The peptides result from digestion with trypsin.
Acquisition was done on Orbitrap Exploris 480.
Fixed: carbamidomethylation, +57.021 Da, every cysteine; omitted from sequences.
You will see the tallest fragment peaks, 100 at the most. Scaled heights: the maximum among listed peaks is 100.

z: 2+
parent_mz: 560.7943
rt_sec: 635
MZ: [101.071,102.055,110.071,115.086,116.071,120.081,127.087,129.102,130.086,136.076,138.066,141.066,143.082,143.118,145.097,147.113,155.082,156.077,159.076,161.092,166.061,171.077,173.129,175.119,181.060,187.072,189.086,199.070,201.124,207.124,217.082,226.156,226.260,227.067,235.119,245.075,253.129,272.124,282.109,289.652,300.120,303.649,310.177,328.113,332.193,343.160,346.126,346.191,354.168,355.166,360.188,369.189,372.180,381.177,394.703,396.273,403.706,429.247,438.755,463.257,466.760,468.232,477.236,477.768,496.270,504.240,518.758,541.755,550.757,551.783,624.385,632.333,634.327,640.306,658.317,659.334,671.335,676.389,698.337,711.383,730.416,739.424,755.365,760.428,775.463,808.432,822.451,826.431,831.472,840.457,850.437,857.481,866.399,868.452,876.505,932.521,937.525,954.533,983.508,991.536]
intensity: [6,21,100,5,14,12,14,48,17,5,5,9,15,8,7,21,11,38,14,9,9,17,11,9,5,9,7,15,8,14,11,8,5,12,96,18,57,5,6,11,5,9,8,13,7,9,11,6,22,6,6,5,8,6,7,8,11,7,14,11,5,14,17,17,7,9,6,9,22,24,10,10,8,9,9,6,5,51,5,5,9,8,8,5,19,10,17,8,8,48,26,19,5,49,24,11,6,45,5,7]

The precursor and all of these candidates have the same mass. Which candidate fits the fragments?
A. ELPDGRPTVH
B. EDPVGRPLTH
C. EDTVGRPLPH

C, which is EDTVGRPLPH. Matched ions (b and y): 3 for A, 6 for B and 13 for C.

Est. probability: 90%
Labelled peaks: 110.07 H immonium; 235.12 y2-H2O; 253.13 y2; 676.39 y6; 868.45 b8; 840.46 a8; 156.08 y1; 850.44 b8-H2O; 876.51 y8; 551.78 parent-H2O^2+; 102.06 a1; 775.46 y7; 245.08 b2; 438.76 y8^2+; 328.11 b3-H2O; 227.07 b2-H2O; 217.08 a2; 346.13 b3; 658.32 b6; 640.31 b6-H2O; 755.37 b7; 496.27 y9^2+; 991.54 y9; 138.07 y1-H2O